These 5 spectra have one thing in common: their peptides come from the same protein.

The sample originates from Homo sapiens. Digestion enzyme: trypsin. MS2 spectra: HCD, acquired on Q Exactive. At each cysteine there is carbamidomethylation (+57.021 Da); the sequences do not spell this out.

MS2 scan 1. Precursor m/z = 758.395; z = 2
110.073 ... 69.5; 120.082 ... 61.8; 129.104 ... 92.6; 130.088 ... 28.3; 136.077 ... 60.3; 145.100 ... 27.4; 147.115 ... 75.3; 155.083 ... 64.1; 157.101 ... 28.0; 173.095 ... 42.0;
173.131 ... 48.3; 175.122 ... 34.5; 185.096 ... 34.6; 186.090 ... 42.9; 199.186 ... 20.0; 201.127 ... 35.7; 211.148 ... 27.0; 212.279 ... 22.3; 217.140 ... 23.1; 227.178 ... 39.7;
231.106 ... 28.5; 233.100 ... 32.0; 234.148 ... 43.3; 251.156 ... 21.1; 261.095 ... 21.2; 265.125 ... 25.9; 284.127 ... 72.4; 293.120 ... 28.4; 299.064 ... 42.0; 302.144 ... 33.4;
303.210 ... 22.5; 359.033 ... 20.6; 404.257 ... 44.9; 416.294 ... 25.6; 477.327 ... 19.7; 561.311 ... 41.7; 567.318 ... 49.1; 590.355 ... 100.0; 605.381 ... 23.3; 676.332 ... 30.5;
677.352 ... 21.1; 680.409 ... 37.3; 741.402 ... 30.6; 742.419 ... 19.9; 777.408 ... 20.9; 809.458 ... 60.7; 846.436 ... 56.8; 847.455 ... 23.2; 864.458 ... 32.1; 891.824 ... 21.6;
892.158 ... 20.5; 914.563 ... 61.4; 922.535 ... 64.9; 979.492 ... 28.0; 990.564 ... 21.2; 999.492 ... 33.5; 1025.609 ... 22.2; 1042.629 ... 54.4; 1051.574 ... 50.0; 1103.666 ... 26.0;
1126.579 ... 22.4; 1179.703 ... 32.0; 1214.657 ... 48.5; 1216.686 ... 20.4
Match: ATEYEIELYGISK - very high, 99%
Assigned peaks: 147.12 y1, 234.15 y2, 404.26 y4, 567.32 y5, 680.41 y6, 809.46 y7, 922.54 y8, 1051.57 y9, 1214.66 y10, 173.10 b2, 302.14 b3, 129.10 y1-18, 130.09 y1-17, 155.08 b2-18, 284.13 b3-18, 145.10 a2, 136.08 immonium Y

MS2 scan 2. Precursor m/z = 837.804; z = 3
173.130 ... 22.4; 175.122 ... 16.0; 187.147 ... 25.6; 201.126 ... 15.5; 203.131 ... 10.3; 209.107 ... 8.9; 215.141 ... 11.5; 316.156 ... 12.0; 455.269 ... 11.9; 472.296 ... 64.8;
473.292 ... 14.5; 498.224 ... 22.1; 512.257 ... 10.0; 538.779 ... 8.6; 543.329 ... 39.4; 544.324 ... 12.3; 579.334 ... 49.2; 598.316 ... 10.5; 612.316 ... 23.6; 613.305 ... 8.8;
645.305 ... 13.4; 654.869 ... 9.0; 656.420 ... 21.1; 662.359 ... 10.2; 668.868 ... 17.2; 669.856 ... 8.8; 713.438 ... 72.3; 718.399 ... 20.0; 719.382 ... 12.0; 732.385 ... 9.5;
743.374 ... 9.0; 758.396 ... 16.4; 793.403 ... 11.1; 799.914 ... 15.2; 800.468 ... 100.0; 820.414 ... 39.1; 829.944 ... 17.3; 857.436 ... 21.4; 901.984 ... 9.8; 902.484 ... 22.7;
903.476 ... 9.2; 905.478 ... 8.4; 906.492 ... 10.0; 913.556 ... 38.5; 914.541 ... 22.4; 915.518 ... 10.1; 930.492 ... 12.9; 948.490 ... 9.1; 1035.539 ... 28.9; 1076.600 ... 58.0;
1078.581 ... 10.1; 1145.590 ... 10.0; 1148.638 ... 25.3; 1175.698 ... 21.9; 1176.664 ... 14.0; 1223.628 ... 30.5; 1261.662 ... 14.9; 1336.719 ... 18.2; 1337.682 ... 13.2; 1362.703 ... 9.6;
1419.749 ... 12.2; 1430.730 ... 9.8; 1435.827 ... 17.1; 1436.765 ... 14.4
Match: AHISGLPPSTDFIVYLSGLAPSIR - very high, 99%
Assigned peaks: 175.12 y1, 472.30 y4, 543.33 y5, 656.42 y6, 713.44 y7, 800.47 y8, 913.56 y9, 1175.70 y11, 1435.83 y13, 209.11 b2, 579.33 b6, 538.78 b11(2+), 1223.63 b12, 612.32 b12(2+), 1336.72 b13, 668.87 b13(2+), 718.40 b14(2+), 799.91 b15(2+), 455.27 y4-17, 173.13 internal IS-28, 201.13 internal IS, 498.22 internal PPSTD

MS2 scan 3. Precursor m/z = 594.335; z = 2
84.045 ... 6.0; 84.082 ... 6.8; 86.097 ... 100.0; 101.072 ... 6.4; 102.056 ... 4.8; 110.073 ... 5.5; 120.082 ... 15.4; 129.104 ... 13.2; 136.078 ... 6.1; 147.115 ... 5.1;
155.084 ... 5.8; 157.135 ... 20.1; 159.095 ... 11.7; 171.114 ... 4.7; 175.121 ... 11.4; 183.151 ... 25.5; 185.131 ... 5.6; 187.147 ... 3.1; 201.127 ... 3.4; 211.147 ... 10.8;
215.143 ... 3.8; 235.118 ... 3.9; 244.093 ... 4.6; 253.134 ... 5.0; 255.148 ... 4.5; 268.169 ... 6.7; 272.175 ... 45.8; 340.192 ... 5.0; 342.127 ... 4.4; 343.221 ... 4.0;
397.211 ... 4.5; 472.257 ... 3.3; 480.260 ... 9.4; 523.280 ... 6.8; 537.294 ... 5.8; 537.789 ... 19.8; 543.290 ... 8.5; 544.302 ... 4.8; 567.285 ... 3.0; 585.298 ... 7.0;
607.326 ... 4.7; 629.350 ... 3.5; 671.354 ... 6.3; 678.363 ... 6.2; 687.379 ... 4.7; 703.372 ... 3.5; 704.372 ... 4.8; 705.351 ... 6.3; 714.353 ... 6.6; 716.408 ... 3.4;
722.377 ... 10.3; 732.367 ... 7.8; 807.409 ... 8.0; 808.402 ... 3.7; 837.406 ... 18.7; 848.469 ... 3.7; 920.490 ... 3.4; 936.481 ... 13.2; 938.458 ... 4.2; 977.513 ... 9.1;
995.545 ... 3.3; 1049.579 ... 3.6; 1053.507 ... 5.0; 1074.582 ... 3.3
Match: IPGLEAATPYR - high, 95%
Assigned peaks: 175.12 y1, 607.33 y5, 678.36 y6, 807.41 y7, 920.49 y8, 977.51 y9, 537.79 y10(2+), 211.15 b2, 268.17 b3, 480.26 y9-18(2+), 183.15 a2, 397.21 internal PGLE, 84.05 immonium E-18, 86.10 immonium L/I, 102.06 immonium E, 136.08 immonium Y

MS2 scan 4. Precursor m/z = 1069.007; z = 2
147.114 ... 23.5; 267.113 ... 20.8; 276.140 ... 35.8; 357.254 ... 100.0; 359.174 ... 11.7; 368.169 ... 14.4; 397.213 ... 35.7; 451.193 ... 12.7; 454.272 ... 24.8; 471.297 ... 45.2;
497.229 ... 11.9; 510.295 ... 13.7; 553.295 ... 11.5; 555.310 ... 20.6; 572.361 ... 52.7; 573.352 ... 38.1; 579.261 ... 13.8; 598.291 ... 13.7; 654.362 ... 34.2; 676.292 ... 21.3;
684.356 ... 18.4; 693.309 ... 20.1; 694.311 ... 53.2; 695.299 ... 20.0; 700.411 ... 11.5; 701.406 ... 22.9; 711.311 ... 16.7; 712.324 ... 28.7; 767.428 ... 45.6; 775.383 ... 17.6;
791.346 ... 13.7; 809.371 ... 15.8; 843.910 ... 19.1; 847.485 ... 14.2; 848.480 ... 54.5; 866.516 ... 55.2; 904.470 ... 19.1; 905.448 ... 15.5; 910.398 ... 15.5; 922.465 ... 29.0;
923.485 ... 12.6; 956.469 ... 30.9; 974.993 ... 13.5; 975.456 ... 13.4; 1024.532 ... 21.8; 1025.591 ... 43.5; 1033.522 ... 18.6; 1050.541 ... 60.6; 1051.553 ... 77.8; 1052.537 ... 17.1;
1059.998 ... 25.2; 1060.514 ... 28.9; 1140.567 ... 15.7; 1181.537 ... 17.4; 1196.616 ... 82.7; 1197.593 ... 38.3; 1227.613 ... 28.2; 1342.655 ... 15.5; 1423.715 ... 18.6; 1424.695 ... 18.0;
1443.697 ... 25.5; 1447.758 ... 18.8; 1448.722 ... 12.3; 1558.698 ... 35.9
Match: STFDKDTDSAITNCALSYK - very high, 99%
Assigned peaks: 147.11 y1, 397.21 y3, 510.30 y4, 956.47 y8, 1140.57 y10, 1227.61 y11, 1342.66 y12, 1443.70 y13, 1558.70 y14, 843.91 y15(2+), 451.19 b4, 694.31 b6, 910.40 b8, 1181.54 b11, 1051.55 y9-18, 1052.54 y9-17, 676.29 b6-18, 1060.00 p-18(2+)

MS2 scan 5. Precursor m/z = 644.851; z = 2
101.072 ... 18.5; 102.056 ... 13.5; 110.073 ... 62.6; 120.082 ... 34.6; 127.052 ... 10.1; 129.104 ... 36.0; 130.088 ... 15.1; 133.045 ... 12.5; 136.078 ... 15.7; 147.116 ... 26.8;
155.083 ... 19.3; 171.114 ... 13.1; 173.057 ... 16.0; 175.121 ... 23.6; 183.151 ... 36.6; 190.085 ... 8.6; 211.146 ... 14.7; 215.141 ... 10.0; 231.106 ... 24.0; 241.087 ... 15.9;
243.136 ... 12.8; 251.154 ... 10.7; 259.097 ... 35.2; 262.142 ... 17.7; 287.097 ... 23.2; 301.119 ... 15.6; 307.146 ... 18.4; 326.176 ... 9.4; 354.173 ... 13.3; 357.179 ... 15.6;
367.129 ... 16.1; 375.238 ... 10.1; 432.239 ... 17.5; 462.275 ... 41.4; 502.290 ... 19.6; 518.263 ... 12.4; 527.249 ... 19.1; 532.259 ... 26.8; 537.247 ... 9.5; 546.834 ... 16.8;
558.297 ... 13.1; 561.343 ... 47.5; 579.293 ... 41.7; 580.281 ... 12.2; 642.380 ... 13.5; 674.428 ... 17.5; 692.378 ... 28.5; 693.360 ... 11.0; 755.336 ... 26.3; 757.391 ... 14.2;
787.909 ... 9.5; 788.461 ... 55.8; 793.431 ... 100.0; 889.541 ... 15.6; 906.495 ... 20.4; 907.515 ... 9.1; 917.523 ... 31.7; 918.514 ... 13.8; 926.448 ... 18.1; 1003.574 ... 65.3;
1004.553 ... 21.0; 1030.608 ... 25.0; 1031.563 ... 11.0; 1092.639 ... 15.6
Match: EELENLVSSLR - very high, 99%
Assigned peaks: 175.12 y1, 375.24 y3, 462.28 y4, 561.34 y5, 674.43 y6, 788.46 y7, 917.52 y8, 1030.61 y9, 259.10 b2, 241.09 b2-18, 354.17 b3-18, 102.06 a1

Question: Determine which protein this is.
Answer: Tenascin (TNC, P24821).